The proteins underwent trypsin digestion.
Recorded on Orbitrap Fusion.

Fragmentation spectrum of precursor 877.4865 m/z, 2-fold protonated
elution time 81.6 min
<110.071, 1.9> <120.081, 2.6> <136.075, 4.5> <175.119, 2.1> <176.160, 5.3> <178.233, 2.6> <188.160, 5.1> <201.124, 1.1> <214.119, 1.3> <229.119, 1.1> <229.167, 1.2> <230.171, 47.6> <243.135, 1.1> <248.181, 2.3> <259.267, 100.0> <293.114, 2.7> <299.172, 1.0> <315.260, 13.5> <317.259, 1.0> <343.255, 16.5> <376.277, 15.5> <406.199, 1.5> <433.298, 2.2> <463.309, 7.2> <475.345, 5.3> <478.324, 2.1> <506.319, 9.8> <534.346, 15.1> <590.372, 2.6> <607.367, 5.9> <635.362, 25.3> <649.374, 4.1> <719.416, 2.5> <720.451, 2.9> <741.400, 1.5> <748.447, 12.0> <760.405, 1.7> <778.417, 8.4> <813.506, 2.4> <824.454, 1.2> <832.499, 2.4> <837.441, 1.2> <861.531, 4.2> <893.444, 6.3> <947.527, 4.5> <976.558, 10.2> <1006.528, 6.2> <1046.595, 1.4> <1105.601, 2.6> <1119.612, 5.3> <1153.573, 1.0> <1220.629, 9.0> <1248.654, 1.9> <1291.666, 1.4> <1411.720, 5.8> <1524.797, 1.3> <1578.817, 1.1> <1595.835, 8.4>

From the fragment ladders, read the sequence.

The precursor at m/z 877.4865 with charge 2+ has a neutral mass of 1752.958 Da.

y series, C-terminal residue first, counted from water plus a proton (19.018):
y1 376.277: +357.259 = K(+229.16)
y2 463.309: +87.032 = S
y3 534.346: +71.037 = A
y4 649.374: +115.028 = D
y5 778.417: +129.043 = E
y6 893.444: +115.027 = D
y7 1006.528: +113.084 = L/I
y8 1119.612: +113.084 = L/I
y9 1248.654: +129.042 = E
y10 1411.720: +163.066 = Y
Going from the last y ion to the whole peptide (MH+): 342.25 = L/I with the terminal +229.16

b series, read from the N-terminus, starting from a proton (1.007):
b1 343.255: +342.248 = L/I with the terminal +229.16
b2 506.319: +163.064 = Y
b3 635.362: +129.043 = E
b4 748.447: +113.085 = L/I
b5 861.531: +113.084 = L/I
b6 976.558: +115.027 = D
b7 1105.601: +129.043 = E
b8 1220.629: +115.028 = D
b9 1291.666: +71.037 = A
Gap between the last b ion and the whole peptide (MH+, less water): 444.29 = a gap that could be K(+229.16) + S

The peptide in the match is [+229.1629]-IYELLDEDASK[+229.1629], at 1752.955 Da by calculation. Telling L from I takes more than these masses.

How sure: high
What each peak is: 376.277 = y1 | 463.309 = y2 | 534.346 = y3 | 649.374 = y4 | 778.417 = y5 | 893.444 = y6 | 1006.528 = y7 | 1119.612 = y8 | 1248.654 = y9 | 1411.720 = y10 | 343.255 = b1 | 506.319 = b2 | 635.362 = b3 | 748.447 = b4 | 861.531 = b5 | 976.558 = b6 | 1105.601 = b7 | 1220.629 = b8 | 1291.666 = b9 | 760.405 = y5-H2O | 315.260 = a1 | 478.324 = a2 | 607.367 = a3 | 720.451 = a4 | 201.124 = int LD-CO | 229.119 = int LD | 243.135 = int EL | 293.114 = int YE | 406.199 = int YEL | 136.075 = Y immonium | 230.171 = tag ion